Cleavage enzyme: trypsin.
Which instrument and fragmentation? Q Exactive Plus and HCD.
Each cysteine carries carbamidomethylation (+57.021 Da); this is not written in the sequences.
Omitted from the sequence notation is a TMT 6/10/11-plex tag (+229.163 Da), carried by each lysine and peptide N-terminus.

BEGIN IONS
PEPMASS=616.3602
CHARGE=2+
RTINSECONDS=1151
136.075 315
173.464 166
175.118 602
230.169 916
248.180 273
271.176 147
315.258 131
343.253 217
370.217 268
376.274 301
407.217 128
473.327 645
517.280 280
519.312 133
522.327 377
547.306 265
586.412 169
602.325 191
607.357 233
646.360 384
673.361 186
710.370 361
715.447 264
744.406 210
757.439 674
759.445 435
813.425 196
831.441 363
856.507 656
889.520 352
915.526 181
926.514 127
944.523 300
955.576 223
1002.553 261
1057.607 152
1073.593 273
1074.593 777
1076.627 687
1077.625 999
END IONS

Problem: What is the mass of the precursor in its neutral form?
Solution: 1230.706 Da; that is (m/z − 1.00728) times 2.

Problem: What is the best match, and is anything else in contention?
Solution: SAEVQSLIR (prob. 99%)

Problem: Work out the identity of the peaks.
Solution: [(175.118, "y1+"), (230.169, "tag ion"), (271.176, "y2-NH3+"), (517.280, "b3+"), (607.357, "precursor-H2O++"), (715.447, "y6+"), (744.406, "b5+"), (813.425, "b6-H2O+"), (831.441, "b6+"), (915.526, "y8+"), (926.514, "b7-H2O+"), (944.523, "b7+"), (1057.607, "b8+")]

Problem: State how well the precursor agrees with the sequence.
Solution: The deviation from the calculated m/z of 616.3640 is -6.2 ppm.

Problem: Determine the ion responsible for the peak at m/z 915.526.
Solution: The signal at m/z 915.526 corresponds to y8+, namely the last 8 residues (AEVQSLIR), charge 1+.